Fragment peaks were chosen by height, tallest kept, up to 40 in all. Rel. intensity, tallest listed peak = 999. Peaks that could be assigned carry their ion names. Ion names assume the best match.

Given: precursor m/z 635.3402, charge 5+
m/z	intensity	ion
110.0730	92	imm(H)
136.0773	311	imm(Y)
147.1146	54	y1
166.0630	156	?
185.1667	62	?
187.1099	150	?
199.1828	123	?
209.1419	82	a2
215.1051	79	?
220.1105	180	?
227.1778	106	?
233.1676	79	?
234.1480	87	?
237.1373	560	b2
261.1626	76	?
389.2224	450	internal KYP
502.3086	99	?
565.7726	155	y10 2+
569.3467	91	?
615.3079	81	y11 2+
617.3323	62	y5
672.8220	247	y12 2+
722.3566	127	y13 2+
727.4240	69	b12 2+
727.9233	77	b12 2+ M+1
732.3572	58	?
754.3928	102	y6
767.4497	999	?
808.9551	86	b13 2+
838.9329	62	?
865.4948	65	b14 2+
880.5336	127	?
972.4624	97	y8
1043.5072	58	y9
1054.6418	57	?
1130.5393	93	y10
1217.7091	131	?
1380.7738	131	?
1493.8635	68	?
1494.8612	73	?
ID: VHPLKKYPVDLYYLVDVSASMHNNIEK (highly likely)
Mods: none | Formula: C146H226N36O41S | Error: +6.9 ppm | Bonds covered: 12 of 26

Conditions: Source species: Homo sapiens. Protease for the digest: trypsin. The fragmentation method was HCD.